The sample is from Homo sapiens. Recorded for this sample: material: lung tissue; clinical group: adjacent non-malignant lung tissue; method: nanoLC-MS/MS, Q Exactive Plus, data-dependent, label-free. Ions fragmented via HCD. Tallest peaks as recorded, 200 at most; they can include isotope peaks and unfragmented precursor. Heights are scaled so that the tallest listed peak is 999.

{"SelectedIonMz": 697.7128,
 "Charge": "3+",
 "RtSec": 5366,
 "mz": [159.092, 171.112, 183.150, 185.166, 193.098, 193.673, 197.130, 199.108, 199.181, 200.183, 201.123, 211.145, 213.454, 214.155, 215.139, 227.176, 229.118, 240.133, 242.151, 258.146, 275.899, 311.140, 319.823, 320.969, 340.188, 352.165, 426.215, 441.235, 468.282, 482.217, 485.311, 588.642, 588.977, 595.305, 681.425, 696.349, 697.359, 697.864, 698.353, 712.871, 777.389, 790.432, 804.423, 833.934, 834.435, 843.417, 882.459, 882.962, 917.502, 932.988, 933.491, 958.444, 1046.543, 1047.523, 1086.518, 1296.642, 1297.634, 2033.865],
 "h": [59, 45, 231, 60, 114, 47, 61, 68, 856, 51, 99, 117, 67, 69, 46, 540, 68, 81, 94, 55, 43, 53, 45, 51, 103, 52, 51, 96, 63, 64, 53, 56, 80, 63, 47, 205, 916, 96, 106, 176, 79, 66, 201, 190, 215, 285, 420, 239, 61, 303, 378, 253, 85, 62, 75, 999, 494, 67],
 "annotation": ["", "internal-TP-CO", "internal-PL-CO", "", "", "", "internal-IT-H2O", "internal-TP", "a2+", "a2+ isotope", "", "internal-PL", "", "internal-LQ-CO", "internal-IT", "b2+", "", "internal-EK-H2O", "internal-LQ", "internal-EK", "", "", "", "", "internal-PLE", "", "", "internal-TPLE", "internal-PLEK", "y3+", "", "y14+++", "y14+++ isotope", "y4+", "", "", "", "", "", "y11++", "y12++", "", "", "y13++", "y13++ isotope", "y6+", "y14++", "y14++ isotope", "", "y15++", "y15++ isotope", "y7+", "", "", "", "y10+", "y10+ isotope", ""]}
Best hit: LITPLEKPLQN(+0.98)FTLC(+57.02)FR [firm]
Calculated monoisotopic mass: 2090.1234 Da
Cleavages seen: 10 of 16
From protein: Serum amyloid P-component (APCS, P02743)
Position in protein: 41-57
Observed mass: 2090.117 Da